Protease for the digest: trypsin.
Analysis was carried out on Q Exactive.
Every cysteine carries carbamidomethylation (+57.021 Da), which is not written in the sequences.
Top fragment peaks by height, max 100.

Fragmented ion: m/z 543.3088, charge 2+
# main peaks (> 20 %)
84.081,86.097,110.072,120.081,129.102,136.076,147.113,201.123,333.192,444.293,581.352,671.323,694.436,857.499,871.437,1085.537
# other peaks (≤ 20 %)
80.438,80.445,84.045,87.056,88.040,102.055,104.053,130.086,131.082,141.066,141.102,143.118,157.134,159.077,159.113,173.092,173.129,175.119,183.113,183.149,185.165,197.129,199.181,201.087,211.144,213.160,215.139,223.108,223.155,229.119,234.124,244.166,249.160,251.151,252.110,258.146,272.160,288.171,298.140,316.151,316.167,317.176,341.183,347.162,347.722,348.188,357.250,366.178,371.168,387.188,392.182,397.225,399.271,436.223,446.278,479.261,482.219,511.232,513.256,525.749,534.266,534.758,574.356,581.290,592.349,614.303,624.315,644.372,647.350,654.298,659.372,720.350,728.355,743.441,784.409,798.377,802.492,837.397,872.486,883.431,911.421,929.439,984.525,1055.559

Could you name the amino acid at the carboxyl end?
That is arginine (R).

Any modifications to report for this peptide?
Negative.

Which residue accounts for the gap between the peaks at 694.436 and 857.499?
The gap is 163.063, which matches tyrosine (Y), residue mass 163.063.

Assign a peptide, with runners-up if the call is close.
DIYIHGLVR
Conf.: firm

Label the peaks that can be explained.
mz,ion
86.097,imm. L/I
581.352,y(5)+
110.072,imm. H
136.076,imm. Y
201.123,a(2)+
857.499,y(7)+
444.293,y(4)+
694.436,y(6)+
229.119,b(2)+
175.119,y(1)+
185.165,int. LV-CO
251.151,int. IH
223.155,int. IH-CO
392.182,b(3)+
213.160,int. LV
88.040,a(1)+
624.315,b(5)-H2O+
347.722,y(6)++